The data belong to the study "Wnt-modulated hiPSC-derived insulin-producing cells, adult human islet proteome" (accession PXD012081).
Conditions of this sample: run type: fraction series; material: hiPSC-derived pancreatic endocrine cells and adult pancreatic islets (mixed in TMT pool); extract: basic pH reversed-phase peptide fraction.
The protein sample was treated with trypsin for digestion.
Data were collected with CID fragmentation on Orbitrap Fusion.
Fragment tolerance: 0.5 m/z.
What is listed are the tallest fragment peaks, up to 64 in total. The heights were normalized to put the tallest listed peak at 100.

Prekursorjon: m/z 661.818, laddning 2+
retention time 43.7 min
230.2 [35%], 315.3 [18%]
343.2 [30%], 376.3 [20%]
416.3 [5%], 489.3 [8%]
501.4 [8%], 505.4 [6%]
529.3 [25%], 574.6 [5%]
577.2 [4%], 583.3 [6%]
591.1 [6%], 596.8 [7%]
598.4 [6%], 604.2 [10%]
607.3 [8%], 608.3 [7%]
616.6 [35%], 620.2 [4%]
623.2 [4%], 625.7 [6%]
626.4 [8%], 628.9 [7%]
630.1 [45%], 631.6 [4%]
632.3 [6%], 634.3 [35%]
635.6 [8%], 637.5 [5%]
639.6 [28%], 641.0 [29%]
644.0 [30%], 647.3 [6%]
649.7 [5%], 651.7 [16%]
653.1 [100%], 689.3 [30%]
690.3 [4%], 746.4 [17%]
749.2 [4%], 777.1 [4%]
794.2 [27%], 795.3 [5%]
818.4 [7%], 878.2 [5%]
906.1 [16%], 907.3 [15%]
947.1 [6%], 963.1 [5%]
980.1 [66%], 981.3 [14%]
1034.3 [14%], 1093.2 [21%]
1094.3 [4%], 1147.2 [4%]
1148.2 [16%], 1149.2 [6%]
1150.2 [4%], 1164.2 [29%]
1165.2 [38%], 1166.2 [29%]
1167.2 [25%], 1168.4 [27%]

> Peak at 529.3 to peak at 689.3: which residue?
The gap is 160.0, which matches cysteine (C) with carbamidomethylation, residue mass 160.0.

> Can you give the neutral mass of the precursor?
1321.621 Da, found by subtracting 1.00728 from the m/z and multiplying the difference by 2.

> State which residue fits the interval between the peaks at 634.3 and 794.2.
Spacing 159.9 -> cysteine (C) with carbamidomethylation, residue mass 160.0.

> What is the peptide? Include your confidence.
[+229.1629]-LWC[+57.0215]GC[+57.0215]QNR (prob. 99%)

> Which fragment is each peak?
ion	m/z
precursor-H2O²⁺	653.1
y7	980.1
y5	634.3
b1	343.2
b3	689.3
y6	794.2
b2	529.3
a1	315.3
b4	746.4
b5	906.1
y7 13C	981.3
b6	1034.3
a2	501.4
y6 13C	795.3
b3 13C	690.3
y4	577.2